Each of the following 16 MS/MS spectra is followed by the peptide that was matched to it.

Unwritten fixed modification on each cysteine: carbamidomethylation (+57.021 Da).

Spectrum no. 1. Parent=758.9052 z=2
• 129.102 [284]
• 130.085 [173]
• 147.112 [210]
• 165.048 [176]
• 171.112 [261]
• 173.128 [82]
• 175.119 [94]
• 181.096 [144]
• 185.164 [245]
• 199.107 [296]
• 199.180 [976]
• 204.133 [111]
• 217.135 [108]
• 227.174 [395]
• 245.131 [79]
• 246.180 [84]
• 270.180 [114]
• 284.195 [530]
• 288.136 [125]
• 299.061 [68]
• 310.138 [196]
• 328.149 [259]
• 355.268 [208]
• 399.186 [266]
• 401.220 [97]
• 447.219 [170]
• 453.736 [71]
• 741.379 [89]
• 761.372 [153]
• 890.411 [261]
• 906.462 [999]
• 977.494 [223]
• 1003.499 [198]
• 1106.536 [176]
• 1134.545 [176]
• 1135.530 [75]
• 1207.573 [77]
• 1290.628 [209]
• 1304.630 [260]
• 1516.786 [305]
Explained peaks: 147.112: y1, 204.133: y2, 447.219: y4, 761.372: y7, 890.411: y8, 1003.499: y9, 1134.545: y10, 1290.628: y12, 227.174: b2, 284.195: b3, 129.102: y1-18, 130.085: y1-17, 199.180: a2, 270.180: IGV internal, 288.136: GVM internal, 401.220: IGVM internal
Likeliest peptide: IIGVMIESNINEGK - 99%

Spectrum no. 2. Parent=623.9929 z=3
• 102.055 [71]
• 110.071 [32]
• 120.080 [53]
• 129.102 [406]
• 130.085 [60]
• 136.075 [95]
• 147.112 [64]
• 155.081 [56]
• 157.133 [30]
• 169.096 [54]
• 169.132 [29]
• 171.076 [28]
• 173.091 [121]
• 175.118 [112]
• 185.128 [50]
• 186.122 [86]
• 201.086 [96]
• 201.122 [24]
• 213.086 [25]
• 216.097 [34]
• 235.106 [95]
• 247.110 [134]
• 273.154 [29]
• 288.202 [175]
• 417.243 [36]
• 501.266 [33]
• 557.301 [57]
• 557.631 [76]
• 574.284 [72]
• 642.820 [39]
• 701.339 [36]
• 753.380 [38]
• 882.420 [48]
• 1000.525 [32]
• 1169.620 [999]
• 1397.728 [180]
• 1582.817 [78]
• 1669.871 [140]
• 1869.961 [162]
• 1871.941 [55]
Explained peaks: 175.118: y1, 288.202: y2, 417.243: y3, 1169.620: y10, 642.820: y11^2+, 1397.728: y12, 1669.871: y15, 201.086: b2, 701.339: b7, 173.091: a2, 1869.961: precursor, 186.122: GK internal, 213.086: DP internal, 273.154: SGK internal, 102.055: imm(E)
Likeliest peptide: AESGKLDPVIGRDDEIR - 90%

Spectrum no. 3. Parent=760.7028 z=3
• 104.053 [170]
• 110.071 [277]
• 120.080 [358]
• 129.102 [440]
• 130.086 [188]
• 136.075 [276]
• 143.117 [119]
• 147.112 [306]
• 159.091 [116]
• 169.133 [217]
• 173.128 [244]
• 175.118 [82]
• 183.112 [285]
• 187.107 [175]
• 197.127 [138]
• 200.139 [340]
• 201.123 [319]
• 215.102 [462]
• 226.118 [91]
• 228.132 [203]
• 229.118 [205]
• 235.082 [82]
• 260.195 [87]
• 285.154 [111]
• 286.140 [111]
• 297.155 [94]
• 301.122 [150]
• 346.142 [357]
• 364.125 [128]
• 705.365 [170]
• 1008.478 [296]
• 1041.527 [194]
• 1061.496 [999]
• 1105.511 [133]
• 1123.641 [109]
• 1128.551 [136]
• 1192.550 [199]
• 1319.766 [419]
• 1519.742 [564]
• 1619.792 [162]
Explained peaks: 147.112: y1, 1008.478: y8, 1192.550: y10, 1619.792: y15, 229.118: b2, 286.140: b3, 129.102: y1-18, 130.086: y1-17, 1041.527: y9-64, 201.123: a2, 104.053: imm(M), 110.071: imm(H), 120.080: imm(F), 136.075: imm(Y)
Likeliest peptide: LDGGNGFAGSVISPHYDSM(ox)LVK - 90%

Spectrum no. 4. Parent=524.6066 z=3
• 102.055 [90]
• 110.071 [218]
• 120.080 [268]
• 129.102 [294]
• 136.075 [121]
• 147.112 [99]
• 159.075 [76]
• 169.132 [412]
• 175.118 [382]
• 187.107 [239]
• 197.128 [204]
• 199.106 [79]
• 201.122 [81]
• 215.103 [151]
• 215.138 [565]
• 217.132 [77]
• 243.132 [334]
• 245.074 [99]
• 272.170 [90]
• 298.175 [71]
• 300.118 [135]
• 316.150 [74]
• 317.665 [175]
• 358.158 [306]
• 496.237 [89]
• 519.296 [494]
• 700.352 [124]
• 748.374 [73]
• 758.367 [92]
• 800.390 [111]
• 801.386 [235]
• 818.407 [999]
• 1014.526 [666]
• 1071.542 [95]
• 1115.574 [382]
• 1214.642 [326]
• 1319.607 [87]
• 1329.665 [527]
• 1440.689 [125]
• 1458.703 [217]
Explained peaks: 175.118: y1, 519.296: y4, 317.665: y5^2+, 818.407: y7, 1014.526: y9, 1115.574: y10, 1214.642: y11, 1329.665: y12, 1458.703: y13, 243.132: b2, 358.158: b3, 800.390: y7-18, 801.386: y7-17, 1440.689: y13-18, 215.138: a2, 169.132: PV-28 internal, 187.107: DV-28 internal, 197.128: PV internal, 199.106: TP internal, 201.122: VT internal, 215.103: DV internal, 245.074: ED internal, 298.175: VTP internal, 300.118: PSD internal, 316.150: DVT internal, 496.237: PVPSD internal, 102.055: imm(E)
Likeliest peptide: IEDVTPVPSDSTRR - 99%

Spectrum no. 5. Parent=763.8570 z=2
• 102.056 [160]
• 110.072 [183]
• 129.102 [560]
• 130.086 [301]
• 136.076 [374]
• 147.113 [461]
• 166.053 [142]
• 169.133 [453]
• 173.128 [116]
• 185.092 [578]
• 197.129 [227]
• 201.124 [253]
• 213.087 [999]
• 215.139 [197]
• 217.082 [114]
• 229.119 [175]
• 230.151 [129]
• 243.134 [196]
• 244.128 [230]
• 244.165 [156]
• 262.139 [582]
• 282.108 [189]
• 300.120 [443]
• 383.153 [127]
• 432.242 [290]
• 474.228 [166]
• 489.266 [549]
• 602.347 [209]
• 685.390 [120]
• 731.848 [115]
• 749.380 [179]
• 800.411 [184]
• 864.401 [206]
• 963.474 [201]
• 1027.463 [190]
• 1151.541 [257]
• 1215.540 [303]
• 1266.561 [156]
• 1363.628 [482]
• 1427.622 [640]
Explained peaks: 147.113: y1, 262.139: y2, 432.242: y4, 489.266: y5, 602.347: y6, 749.380: y7, 864.401: y8, 1027.463: y9, 1215.540: y11, 1427.622: y13, 197.129: b2, 129.102: y1-18, 130.086: y1-17, 244.128: y2-18, 800.411: y8-64, 963.474: y9-64, 1151.541: y11-64, 1363.628: y13-64, 169.133: a2, 731.848: precursor-64^2+, 185.092: PD-28 internal, 213.087: PD internal, 229.119: LD internal, 136.076: imm(Y)
Likeliest peptide: VPDSTYDM(ox)IGGLDK - 99%

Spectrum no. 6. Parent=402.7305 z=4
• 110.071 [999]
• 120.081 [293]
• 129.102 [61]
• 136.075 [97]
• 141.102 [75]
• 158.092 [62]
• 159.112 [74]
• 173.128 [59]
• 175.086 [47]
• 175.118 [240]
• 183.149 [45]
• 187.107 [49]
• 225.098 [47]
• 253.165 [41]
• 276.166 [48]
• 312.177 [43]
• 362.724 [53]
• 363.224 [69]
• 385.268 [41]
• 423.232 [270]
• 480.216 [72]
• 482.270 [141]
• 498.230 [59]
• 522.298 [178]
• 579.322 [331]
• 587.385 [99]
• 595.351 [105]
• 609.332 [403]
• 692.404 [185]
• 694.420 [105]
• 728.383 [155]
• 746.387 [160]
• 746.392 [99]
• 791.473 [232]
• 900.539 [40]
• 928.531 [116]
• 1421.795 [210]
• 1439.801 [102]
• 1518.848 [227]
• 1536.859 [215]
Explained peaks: 175.118: y1, 276.166: y2, 423.232: y3, 522.298: y4, 609.332: y5, 746.392: y6, 1439.801: y12, 1536.859: y13, 158.092: y1-17, 728.383: y6-18, 1421.795: y12-18, 1518.848: y13-18, 141.102: a2, 159.112: SV-28 internal, 187.107: SV internal, 225.098: HS internal, 482.270: IRPD internal, 579.322: PIRPD internal, 692.404: PIRPDI internal, 110.071: imm(H), 120.081: imm(F)
Likeliest peptide: APIRPDIVHSVFTR - 99%

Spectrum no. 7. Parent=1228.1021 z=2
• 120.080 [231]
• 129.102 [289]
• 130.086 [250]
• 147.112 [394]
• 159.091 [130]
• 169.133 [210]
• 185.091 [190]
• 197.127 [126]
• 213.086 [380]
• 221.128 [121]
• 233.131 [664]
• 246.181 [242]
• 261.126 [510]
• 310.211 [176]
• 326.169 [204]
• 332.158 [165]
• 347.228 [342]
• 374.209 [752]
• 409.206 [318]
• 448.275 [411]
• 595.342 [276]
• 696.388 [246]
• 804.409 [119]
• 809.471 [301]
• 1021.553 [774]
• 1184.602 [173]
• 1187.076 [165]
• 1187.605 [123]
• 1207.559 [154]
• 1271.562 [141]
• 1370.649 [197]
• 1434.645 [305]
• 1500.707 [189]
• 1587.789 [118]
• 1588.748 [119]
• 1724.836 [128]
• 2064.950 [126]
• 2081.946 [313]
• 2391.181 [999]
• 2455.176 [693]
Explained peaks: 147.112: y1, 246.181: y2, 347.228: y3, 448.275: y4, 595.342: y5, 696.388: y6, 809.471: y7, 1021.553: y9, 1184.602: y10, 1587.789: y14, 1724.836: y15, 261.126: b2, 374.209: b3, 1271.562: b11, 1434.645: b12, 129.102: y1-18, 130.086: y1-17, 2064.950: y18-17, 197.127: b2-64, 310.211: b3-64, 804.409: b7-64, 1370.649: b12-64, 233.131: a2, 2455.176: precursor, 185.091: PD-28 internal, 213.086: PD internal, 326.169: PDL internal, 120.080: imm(F), 159.091: imm(W)
Likeliest peptide: M(ox)IIWGNHSSTQYPDLTFTTVK - 99%

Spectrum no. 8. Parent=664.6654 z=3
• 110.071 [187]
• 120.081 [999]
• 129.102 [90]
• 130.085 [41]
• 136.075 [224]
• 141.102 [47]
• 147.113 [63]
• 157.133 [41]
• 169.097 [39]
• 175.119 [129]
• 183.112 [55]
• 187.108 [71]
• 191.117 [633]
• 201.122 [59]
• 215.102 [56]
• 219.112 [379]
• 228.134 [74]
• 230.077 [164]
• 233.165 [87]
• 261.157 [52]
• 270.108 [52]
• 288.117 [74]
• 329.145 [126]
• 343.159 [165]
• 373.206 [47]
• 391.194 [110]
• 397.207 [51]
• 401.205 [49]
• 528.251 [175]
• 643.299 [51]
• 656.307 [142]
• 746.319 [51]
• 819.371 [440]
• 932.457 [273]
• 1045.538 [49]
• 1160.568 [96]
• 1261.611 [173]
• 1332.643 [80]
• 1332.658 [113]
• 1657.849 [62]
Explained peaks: 175.119: y1, 391.194: y3, 528.251: y4, 656.307: y5, 819.371: y6, 932.457: y7, 1045.538: y8, 1160.568: y9, 1261.611: y10, 1332.658: y11, 219.112: b2, 191.117: a2, 187.108: DV-28 internal, 215.102: DV internal, 228.134: LN internal, 230.077: ND internal, 233.165: FL-28 internal, 261.157: FL internal, 270.108: ATD-18 internal, 288.117: ATD internal, 329.145: NDV internal, 343.159: LND internal, 401.205: ATDI internal, 110.071: imm(H), 120.081: imm(F), 136.075: imm(Y)
Likeliest peptide: AFLNDVATDIIYQHSER - 99%

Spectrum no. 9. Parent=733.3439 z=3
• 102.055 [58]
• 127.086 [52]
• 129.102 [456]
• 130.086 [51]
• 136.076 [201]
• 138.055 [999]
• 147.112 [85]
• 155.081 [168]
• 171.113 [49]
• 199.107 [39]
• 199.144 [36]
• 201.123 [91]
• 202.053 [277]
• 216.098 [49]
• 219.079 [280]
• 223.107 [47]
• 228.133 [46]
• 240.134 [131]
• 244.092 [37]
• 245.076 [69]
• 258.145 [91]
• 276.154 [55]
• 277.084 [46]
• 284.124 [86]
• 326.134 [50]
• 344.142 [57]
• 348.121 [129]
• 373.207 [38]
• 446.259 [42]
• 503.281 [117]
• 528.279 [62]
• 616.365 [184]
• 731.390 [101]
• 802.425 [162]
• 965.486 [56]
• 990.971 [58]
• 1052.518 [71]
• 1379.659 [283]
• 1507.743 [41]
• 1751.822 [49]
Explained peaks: 147.112: y1, 276.154: y2, 446.259: y4, 503.281: y5, 616.365: y6, 731.390: y7, 802.425: y8, 965.486: y9, 1052.518: y10, 1379.659: y13, 1507.743: y14, 1751.822: y16, 219.079: b2, 348.121: b3, 129.102: y1-18, 130.086: y1-17, 258.145: y2-18, 155.081: b2-64, 284.124: b3-64, 228.133: IGG internal, 326.134: EVD-18 internal, 344.142: EVD internal, 102.055: imm(E), 136.076: imm(Y)
Likeliest peptide: AM(ox)EVDEKPTESYADIGGLEK - 99%

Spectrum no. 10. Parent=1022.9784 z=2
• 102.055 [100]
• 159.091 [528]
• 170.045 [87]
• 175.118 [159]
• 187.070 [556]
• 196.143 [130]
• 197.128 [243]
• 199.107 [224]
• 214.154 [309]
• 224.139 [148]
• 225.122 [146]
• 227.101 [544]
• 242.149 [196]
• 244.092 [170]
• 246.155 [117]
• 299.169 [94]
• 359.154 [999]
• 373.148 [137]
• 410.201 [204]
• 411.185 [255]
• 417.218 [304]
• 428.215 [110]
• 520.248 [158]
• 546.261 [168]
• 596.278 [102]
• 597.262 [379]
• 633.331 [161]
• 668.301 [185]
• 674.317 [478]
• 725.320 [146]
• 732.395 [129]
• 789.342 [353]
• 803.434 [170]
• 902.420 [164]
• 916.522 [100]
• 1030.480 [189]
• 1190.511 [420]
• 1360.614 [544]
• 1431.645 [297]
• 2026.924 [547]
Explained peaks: 175.118: y1, 246.155: y2, 417.218: y4, 546.261: y5, 674.317: y6, 789.342: y7, 902.420: y8, 1030.480: y9, 1190.511: y10, 1360.614: y12, 1431.645: y13, 242.149: b2, 299.169: b3, 428.215: b4, 224.139: b2-18, 225.122: b2-17, 410.201: b4-18, 411.185: b4-17, 596.278: b5-18, 597.262: b5-17, 668.301: b6-17, 725.320: b7-17, 214.154: a2, 187.070: GE internal, 244.092: DQ internal, 373.148: GEW internal, 102.055: imm(E), 159.091: imm(W)
Likeliest peptide: QLGEWAGLCQLDQEGNAR - 99%

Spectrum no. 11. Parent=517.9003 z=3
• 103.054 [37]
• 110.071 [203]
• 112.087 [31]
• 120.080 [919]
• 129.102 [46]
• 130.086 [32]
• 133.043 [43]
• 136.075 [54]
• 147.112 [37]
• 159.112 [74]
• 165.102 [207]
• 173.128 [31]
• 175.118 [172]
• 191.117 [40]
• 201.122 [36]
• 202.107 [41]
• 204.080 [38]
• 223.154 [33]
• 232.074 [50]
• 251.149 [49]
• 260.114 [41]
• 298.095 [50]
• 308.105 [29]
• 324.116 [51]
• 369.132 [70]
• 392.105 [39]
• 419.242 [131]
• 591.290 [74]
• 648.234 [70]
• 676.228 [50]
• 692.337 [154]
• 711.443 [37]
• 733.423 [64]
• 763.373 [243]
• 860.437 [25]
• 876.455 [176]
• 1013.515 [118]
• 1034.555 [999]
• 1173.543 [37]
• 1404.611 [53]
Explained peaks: 175.118: y1, 419.242: y3, 591.290: y5, 692.337: y6, 763.373: y7, 876.455: y8, 1013.515: y9, 1173.543: y10, 1404.611: y12, 308.105: b2, 676.228: b5, 648.234: a5, 204.080: CA-28 internal, 223.154: HL-28 internal, 232.074: CA internal, 251.149: HL internal, 298.095: CH internal, 369.132: ACH internal, 392.105: CAC internal, 110.071: imm(H), 112.087: imm(R-17), 120.080: imm(F), 133.043: imm(C(cam))
Likeliest peptide: FCACHLATGDMLR - 99%

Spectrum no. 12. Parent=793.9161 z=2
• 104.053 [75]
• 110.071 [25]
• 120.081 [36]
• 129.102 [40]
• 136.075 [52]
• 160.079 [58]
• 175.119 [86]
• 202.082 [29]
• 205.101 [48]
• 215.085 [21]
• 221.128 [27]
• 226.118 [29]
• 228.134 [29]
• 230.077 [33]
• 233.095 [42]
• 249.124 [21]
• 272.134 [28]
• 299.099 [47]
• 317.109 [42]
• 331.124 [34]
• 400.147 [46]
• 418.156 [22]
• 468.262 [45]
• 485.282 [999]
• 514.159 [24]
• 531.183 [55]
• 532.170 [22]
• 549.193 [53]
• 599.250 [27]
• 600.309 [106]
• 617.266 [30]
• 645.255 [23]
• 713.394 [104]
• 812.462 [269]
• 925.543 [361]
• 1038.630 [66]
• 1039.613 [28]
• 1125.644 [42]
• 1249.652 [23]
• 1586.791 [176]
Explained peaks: 175.119: y1, 485.282: y4, 600.309: y5, 713.394: y6, 812.462: y7, 925.543: y8, 1038.630: y9, 233.095: b2, 549.193: b5, 272.134: y2-17, 215.085: b2-18, 531.183: b5-18, 532.170: b5-17, 645.255: b6-17, 205.101: a2, 202.082: NS internal, 230.077: DN internal, 299.099: DNS-18 internal, 317.109: DNS internal, 331.124: TDN internal, 418.156: TDNS internal, 104.053: imm(M)
Likeliest peptide: MTDNSIIVLDPVNR - 99%

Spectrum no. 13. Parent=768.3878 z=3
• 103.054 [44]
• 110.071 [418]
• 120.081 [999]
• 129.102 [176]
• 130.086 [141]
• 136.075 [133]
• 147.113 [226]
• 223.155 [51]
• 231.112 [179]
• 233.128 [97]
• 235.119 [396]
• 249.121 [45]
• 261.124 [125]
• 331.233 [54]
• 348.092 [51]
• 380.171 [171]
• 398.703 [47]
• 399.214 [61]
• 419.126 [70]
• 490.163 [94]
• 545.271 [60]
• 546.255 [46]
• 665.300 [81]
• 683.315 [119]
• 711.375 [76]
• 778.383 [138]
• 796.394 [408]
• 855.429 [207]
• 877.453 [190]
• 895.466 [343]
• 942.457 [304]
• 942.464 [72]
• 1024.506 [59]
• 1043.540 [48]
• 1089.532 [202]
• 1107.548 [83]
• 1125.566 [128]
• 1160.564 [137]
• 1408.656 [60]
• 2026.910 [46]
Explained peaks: 147.113: y1, 331.233: y3, 711.375: y6, 855.429: y8, 942.464: y9, 1089.532: y10, 545.271: y10^2+, 1160.564: y11, 235.119: b2, 683.315: b6, 796.394: b7, 398.703: b7^2+, 895.466: b8, 129.102: y1-18, 130.086: y1-17, 380.171: b3-18, 665.300: b6-18, 778.383: b7-18, 877.453: b8-18, 1125.566: b10-18, 2026.910: b19-17, 231.112: FT-18 internal, 233.128: PY-28 internal, 249.121: FT internal, 261.124: PY internal, 546.255: PYVGE internal, 110.071: imm(H), 120.081: imm(F), 136.075: imm(Y)
Likeliest peptide: HPYVGELVFTAFSGSHQDAIK - 99%

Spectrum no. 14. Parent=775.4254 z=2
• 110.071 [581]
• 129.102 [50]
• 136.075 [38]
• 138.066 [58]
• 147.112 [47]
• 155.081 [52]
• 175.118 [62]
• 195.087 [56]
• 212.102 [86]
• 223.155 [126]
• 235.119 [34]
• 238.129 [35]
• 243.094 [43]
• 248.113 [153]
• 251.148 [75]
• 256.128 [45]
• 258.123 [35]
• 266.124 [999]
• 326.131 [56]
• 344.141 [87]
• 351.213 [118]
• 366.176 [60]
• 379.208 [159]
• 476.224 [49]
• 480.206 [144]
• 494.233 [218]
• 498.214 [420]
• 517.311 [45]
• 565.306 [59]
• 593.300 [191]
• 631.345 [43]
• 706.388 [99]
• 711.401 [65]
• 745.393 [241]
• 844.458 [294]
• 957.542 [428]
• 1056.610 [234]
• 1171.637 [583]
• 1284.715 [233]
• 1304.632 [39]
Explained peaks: 175.118: y1, 517.311: y5, 631.345: y6, 745.393: y7, 844.458: y8, 957.542: y9, 1056.610: y10, 1171.637: y11, 1284.715: y12, 711.401: y13^2+, 266.124: b3, 379.208: b4, 494.233: b5, 593.300: b6, 706.388: b7, 248.113: b3-18, 476.224: b5-18, 238.129: a3, 351.213: a4, 565.306: a6, 195.087: GH internal, 223.155: HI-28 internal, 251.148: HI internal, 366.176: HID internal, 110.071: imm(H)
Likeliest peptide: AGHIDVLVNNAGITR - 99%

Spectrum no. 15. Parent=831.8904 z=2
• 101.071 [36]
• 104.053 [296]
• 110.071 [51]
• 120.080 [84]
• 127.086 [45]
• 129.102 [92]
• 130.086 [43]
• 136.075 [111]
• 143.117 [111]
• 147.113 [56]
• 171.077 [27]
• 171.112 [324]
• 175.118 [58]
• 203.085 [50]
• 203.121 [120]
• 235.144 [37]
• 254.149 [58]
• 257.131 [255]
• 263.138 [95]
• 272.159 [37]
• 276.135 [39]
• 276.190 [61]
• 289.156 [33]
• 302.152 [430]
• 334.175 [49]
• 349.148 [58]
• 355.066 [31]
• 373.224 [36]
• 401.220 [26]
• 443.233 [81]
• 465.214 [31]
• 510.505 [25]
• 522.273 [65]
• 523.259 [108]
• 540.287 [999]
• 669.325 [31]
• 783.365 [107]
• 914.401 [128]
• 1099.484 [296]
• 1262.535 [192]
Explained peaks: 175.118: y1, 289.156: y2, 443.233: y4, 540.287: y5, 669.325: y6, 783.365: y7, 914.401: y8, 1099.484: y10, 1262.535: y11, 171.112: b2, 302.152: b3, 401.220: b4, 523.259: y5-17, 143.117: a2, 373.224: a4, 203.085: AM internal, 235.144: VY-28 internal, 263.138: VY internal, 349.148: YGQ internal, 465.214: AMVY internal, 101.071: imm(Q), 104.053: imm(M), 136.075: imm(Y)
Likeliest peptide: VAMVYGQMNEPPGNR - 99%

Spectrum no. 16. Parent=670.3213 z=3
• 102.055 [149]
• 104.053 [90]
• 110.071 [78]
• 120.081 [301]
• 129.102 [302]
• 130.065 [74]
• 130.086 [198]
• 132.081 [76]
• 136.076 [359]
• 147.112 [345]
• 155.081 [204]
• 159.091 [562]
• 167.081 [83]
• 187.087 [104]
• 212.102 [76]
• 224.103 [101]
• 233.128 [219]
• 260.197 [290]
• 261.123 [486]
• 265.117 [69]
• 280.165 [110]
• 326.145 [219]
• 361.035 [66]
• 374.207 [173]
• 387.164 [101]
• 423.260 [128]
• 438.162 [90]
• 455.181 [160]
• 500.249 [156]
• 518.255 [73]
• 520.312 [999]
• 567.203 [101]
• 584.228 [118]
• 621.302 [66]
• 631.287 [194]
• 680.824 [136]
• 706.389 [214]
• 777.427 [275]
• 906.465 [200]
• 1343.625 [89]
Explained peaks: 147.112: y1, 260.197: y2, 423.260: y3, 520.312: y4, 706.389: y5, 777.427: y6, 906.465: y7, 680.824: y12^2+, 518.255: b5, 129.102: y1-18, 130.086: y1-17, 1343.625: y12-17, 387.164: b4-18, 500.249: b5-18, 631.287: b6-18, 155.081: GP internal, 212.102: PGG internal, 233.128: PY-28 internal, 261.123: PY internal, 326.145: PGGN internal, 374.207: PYI internal, 584.228: PGGNEE internal, 102.055: imm(E), 104.053: imm(M), 136.076: imm(Y), 159.091: imm(W)
Likeliest peptide: YGPSLMPGGNEEAWPYIK - 98%

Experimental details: Digested with trypsin. Acquisition instrument: Q Exactive. Note that fragments of known charge are reported as if singly charged.